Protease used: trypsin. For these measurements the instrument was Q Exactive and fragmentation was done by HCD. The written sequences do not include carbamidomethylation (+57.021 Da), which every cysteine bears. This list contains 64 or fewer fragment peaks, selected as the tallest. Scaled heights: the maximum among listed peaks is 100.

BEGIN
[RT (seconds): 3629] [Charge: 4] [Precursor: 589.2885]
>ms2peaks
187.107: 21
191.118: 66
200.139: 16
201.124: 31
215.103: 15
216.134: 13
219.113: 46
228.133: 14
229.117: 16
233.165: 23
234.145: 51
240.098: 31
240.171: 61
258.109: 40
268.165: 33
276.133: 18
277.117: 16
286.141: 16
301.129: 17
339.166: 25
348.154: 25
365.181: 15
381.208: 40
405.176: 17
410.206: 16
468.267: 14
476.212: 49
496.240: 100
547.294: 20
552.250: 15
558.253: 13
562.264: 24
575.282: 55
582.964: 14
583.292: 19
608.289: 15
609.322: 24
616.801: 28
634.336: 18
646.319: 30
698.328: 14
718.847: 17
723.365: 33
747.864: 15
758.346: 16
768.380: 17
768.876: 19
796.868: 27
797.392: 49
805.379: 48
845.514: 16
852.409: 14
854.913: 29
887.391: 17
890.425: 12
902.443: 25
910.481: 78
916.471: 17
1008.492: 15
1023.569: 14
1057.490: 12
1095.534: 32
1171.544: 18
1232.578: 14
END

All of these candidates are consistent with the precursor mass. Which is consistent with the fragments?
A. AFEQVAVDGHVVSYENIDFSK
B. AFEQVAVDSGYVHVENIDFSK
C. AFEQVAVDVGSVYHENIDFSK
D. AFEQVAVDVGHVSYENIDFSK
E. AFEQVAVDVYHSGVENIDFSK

AFEQVAVDVYHSGVENIDFSK, listed as E. Matched b and y fragment ions: 15 for A, 15 for B, 16 for C, 16 for D and 20 for E.

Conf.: 0.99
Assigned peaks:
234.145	y2
381.208	y3
496.240	y4
609.322	y5
723.365	y6
852.409	y7
1008.492	y9
1095.534	y10
1232.578	y11
616.801	y11++
698.328	y12++
747.864	y13++
805.379	y14++
854.913	y15++
890.425	y16++
219.113	b2
348.154	b3
476.212	b4
575.282	b5
646.319	b6
216.134	y2-H2O
608.289	y11-NH3++
796.868	y14-NH3++
558.253	b5-NH3
191.118	a2
187.107	int. VD-CO
200.139	int. QV-CO
201.124	int. VE-CO
215.103	int. VD
228.133	int. QV
229.117	int. VE
240.098	int. EQ-H2O
258.109	int. EQ
277.117	int. FE
286.141	int. AVD
301.129	int. YH
405.176	int. FEQ